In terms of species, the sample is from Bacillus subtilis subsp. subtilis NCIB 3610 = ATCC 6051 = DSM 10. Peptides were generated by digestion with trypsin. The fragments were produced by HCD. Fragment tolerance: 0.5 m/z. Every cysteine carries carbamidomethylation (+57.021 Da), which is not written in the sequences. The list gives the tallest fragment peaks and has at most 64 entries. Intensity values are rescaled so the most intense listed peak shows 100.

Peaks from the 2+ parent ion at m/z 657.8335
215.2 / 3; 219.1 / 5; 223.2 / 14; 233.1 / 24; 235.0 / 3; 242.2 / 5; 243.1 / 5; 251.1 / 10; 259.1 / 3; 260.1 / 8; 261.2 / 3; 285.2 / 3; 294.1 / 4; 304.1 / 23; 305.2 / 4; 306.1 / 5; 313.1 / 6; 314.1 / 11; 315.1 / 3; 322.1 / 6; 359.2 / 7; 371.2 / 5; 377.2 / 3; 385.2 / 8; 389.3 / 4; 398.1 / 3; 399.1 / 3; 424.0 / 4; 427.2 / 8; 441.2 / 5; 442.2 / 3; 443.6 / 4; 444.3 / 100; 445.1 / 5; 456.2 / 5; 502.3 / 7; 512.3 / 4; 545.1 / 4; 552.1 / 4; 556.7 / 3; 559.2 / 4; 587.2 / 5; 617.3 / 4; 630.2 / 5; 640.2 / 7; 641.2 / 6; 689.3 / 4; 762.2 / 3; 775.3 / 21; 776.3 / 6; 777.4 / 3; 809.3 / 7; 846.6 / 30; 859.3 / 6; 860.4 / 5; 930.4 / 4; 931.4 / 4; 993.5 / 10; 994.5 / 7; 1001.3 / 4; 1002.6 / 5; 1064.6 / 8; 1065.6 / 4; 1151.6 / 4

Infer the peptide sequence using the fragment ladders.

Precursor neutral mass is 1313.652 Da (m/z 657.8335, charge state 2+).

Reading from the C-terminal end, the y series starts at water plus a proton (19.018):
y2 260.1: +241.1 = a gap that fits K/Q + L/I (order open)
y3 389.3: +129.2 = E
y4 502.3: +113.0 = L/I
y5 617.3: +115.0 = D
y7 775.3: +158.0 = a gap that fits A + S, or G + T (order open)
y8 846.6: +71.3 = A
y9 993.5: +146.9 = F
y10 1064.6: +71.1 = A
y11 1151.6: +87.0 = S
Final y -> MH+: 163.1 = Y

b series, read from the N-terminus, starting from a proton (1.007):
b2 251.1: +250.1 = a gap that fits H + L/I, or S + Y (order open)
b3 322.1: +71.0 = A

That gives YSAFA[158.0 Da]DLE[241.1 Da]; these steps do not settle the rest. Each L may be isoleucine.

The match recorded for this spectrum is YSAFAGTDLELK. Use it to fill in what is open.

GT accounts for the 158.0 gap (calc. 158.069).
LK accounts for the 241.1 gap (calc. 241.179).
Total: 1313.650 Da calculated, 1313.652 Da from the precursor.

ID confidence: 99%
Peak labels: 223.2 a2; 233.1 b2-H2O; 242.2 y2-H2O; 251.1 b2; 260.1 y2; 294.1 a3; 304.1 b3-H2O; 322.1 b3; 371.2 y3-H2O; 389.3 y3; 441.2 a4; 502.3 y4; 512.3 a5; 617.3 y5; 775.3 y7; 776.3 y7 isotope; 846.6 y8; 993.5 y9; 994.5 y9 isotope; 1064.6 y10; 1065.6 y10 isotope; 1151.6 y11